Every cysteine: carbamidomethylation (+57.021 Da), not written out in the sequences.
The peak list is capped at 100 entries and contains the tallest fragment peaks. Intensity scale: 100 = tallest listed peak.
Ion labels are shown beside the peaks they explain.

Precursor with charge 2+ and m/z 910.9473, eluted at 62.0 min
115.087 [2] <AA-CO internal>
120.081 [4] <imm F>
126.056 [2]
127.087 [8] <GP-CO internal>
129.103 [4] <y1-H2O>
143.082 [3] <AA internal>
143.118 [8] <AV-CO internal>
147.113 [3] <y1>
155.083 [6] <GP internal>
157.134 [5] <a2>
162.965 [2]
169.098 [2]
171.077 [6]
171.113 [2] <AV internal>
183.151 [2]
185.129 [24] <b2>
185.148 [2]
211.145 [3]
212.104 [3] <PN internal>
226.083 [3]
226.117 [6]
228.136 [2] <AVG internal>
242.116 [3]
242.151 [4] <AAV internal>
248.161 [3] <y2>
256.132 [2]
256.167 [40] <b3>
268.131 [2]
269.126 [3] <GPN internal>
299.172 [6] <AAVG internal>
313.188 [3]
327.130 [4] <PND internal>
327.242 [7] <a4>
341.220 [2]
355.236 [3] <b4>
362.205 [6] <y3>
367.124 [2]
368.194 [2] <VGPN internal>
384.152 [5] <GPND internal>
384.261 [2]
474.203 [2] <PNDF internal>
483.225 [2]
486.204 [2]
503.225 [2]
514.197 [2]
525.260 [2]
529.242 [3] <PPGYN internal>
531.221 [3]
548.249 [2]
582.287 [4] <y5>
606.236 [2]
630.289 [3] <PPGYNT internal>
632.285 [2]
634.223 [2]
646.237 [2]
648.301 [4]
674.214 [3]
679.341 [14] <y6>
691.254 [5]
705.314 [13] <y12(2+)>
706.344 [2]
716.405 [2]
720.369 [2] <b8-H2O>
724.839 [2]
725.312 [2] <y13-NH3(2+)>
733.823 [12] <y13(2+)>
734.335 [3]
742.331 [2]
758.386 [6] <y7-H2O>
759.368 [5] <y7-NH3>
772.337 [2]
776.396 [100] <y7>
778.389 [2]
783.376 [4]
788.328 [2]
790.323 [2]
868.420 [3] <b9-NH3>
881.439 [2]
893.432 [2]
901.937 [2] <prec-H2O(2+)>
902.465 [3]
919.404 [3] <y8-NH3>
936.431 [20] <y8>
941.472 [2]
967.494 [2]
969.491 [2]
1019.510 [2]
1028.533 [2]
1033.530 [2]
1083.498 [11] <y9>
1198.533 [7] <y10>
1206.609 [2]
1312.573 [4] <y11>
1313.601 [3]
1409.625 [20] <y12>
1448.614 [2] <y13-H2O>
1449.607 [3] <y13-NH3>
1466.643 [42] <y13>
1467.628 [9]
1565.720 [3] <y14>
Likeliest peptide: IAAVGPNDFCPPGYNTK
How sure: 90%
Also possible: none
Calculated mass: 1819.8563 Da | Precursor mass error: +13.0 ppm | Explained intensity: 77% | Bond coverage: 14 of 16

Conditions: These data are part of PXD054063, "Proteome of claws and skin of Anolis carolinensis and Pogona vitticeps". The study covers Anolis carolinensis and Pogona vitticeps. Sample conditions: material: back skin. The proteins underwent trypsin digestion. Spectra were acquired by HCD fragmentation; the instrument was Orbitrap Exploris 480.